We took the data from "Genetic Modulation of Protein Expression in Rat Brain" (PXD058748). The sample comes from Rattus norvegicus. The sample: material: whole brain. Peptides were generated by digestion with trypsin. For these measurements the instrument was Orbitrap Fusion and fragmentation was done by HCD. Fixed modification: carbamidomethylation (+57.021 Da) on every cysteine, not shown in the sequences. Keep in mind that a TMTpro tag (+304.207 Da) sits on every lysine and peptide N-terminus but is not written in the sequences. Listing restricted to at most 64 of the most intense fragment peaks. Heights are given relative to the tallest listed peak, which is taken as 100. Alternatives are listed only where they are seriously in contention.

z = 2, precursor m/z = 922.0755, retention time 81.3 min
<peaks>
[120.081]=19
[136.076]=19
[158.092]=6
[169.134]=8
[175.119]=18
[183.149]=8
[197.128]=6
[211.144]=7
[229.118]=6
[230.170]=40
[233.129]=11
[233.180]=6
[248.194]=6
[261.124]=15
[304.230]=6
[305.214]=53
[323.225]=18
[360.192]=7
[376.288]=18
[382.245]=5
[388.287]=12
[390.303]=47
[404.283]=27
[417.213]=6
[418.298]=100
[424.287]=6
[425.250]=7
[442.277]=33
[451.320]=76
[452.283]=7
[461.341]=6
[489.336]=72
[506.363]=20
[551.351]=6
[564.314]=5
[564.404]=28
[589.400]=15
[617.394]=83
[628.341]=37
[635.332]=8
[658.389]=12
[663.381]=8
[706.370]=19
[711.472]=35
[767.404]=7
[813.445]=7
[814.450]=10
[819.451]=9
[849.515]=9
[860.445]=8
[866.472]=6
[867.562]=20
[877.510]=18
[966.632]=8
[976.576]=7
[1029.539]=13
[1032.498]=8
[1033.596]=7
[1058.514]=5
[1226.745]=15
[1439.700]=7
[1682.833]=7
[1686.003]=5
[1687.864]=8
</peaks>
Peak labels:
451.32 y1
564.40 y2
711.47 y3
867.56 y5
966.63 y6
1226.75 y8
418.30 b1
489.34 b2
617.39 b3
877.51 b5
976.58 b6
1033.60 b7
390.30 a1
461.34 a2
589.40 a3
849.52 a5
233.13 int. PY-CO
261.12 int. PY
360.19 int. PYV
417.21 int. PYVG
120.08 immonium F
136.08 immonium Y
305.21 tag ion
Matches:
1. LAQPYVGVFLK [90%]
Modified residues: only the fixed ones | Formula: C77[13C]14H145N15[15N]4O20 | Calculated mass: 1842.1264 Da | Precursor error: +5.4 ppm | Bonds covered: 9 of 10 | Protein: Lon protease homolog, mitochondrial (Lonp1, Q924S5) | Residues: 147-157